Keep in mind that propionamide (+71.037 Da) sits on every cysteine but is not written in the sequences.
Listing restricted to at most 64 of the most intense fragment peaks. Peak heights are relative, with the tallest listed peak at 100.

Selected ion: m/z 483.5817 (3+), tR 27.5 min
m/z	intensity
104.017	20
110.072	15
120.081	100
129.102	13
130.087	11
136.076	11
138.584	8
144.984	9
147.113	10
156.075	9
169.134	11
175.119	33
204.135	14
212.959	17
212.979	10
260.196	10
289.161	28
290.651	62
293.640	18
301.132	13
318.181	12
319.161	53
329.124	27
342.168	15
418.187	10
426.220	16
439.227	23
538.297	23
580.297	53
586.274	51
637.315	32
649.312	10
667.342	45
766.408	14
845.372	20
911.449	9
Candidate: M[+15.9949]NRPAPVEVTYR
Estimated probability: 0.99
Modified residues: oxidation on M1
Formula: C62H101N19O19S
Monoisotopic mass: 1447.7242 Da
Precursor mass error: -0.6 ppm
Explained intensity: 30%
Cleavages seen: 7 of 11
From protein: Protein tyrosine phosphatase 4A1 (PTP4A1, G5E526)
Location: 4-15
Taxon: Bos taurus
Measured neutral mass: 1447.723 Da
Fragment matches:
104.017	20	n/a
110.072	15	n/a
120.081	100	n/a
129.102	13	n/a
130.087	11	n/a
136.076	11	Y immonium
138.584	8	n/a
144.984	9	n/a
147.113	10	n/a
156.075	9	n/a
169.134	11	n/a
175.119	33	y1
204.135	14	n/a
212.959	17	n/a
212.979	10	n/a
260.196	10	n/a
289.161	28	n/a
290.651	62	n/a
293.640	18	b5 2+
301.132	13	n/a
318.181	12	n/a
319.161	53	n/a
329.124	27	n/a
342.168	15	b6 2+
418.187	10	b3
426.220	16	n/a
439.227	23	y3
538.297	23	y4
580.297	53	n/a
586.274	51	b5
637.315	32	n/a
649.312	10	n/a
667.342	45	y5
766.408	14	y6
845.372	20	n/a
911.449	9	b8

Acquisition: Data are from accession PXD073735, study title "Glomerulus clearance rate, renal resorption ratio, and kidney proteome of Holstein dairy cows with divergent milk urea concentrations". Derived from Bos taurus. Sample details: strain: German Holstein; material: kidney cortex and medulla; medium: total mixed ration, 15% crude protein. The digestion used trypsin. Instrument: Q Exactive HF.